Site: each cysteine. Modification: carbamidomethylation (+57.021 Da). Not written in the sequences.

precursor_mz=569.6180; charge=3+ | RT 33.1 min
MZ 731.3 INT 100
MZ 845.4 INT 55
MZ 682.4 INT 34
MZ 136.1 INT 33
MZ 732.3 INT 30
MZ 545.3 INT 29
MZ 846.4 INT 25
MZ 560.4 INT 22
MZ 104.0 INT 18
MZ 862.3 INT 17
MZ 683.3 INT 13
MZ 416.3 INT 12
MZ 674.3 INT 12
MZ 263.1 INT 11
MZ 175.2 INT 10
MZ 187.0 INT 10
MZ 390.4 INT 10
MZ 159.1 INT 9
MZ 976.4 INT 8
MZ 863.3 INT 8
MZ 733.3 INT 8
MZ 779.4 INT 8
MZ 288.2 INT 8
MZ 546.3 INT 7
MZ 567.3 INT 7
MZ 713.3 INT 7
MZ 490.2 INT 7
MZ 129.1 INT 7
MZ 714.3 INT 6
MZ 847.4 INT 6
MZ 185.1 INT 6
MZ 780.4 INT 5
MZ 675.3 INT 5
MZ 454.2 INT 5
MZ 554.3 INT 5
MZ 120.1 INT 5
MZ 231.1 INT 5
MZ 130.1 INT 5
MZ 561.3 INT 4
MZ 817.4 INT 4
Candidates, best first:
* KPLDIDYMGEEQLR (99%)
Modifications: none
Chemical formula: C74H119N19O25S
Precursor mass error: -1.4 ppm
Share of listed intensity explained: 76%
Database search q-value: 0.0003
Source protein: Troponin T, slow skeletal muscle (TNNT1, P13805)
Protein positions: 191-204
Residues whose order the peaks leave open: K1-D4
Ions assigned: immonium M at 104.0 | immonium Y at 136.1 | y1 at 175.2 | y2 at 288.2 | y3 at 416.3 | b4 at 454.2 | y4 at 545.3 | y4 isotope at 546.3 | b5 at 567.3 | y5 at 674.3 | y5 isotope at 675.3 | b6 at 682.4 | b6 isotope at 683.3 | y6-H2O at 713.3 | y6 at 731.3 | y6 isotope at 732.3 | b7 at 845.4 | b7 isotope at 846.4 | y7 at 862.3 | y7 isotope at 863.3 | b8 at 976.4

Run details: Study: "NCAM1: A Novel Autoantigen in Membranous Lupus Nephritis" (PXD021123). The sample originates from Homo sapiens. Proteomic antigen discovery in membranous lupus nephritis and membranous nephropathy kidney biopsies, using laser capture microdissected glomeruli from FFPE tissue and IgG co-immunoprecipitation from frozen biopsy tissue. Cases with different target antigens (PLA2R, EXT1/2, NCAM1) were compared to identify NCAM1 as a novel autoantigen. Sample details: material: frozen kidney biopsy tissue; extract: IgG co-immunoprecipitation (protein G beads). Proteolysis was carried out with trypsin. Run on Orbitrap Fusion Lumos. MS2 resolution: low (0.5 m/z tolerance).